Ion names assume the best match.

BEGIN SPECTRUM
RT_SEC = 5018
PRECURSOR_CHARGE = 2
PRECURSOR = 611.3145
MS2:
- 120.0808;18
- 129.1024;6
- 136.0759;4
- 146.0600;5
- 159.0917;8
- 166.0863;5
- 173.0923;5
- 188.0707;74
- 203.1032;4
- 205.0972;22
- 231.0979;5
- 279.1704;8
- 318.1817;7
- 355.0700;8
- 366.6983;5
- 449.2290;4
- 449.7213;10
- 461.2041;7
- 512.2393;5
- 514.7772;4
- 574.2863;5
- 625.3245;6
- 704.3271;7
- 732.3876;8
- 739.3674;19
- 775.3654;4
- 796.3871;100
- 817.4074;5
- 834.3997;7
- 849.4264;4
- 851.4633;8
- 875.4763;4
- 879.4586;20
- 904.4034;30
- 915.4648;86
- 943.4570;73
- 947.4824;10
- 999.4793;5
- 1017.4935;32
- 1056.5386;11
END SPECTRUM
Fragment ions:
166.0863 y1
279.1704 y2
512.2393 b4
625.3245 b5
739.3674 b6
796.3871 b7
943.4570 b8
1056.5386 b9
732.3876 b7-CH4SO
879.4586 b8-CH4SO
915.4648 a8
318.1817 int GFL
120.0808 imm F
Candidate: RM[Oxidation]HAINGFLF (0.99)
PTMs: oxidation on M2
Calculated monoisotopic mass: 1220.6124 Da
Explained intensity: 55%
Backbone bonds with an ion: 6 of 9
Precursor neutral mass: 1220.614 Da
Order not fixed by the main ion series: R1-A4

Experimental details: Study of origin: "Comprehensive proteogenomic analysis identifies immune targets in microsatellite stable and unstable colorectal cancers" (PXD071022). organism=Homo sapiens. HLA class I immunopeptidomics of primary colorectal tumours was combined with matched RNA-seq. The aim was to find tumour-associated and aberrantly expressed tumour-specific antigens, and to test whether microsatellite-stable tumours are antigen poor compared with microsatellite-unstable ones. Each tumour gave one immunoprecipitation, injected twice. Experimental condition: material: primary tumor tissue (sigmoid colon); clinical group: colon adenocarcinoma; extract: HLA class I peptides (W6/32 immunoprecipitation). Protease digestion: not performed. Instrument used: Orbitrap Ascend.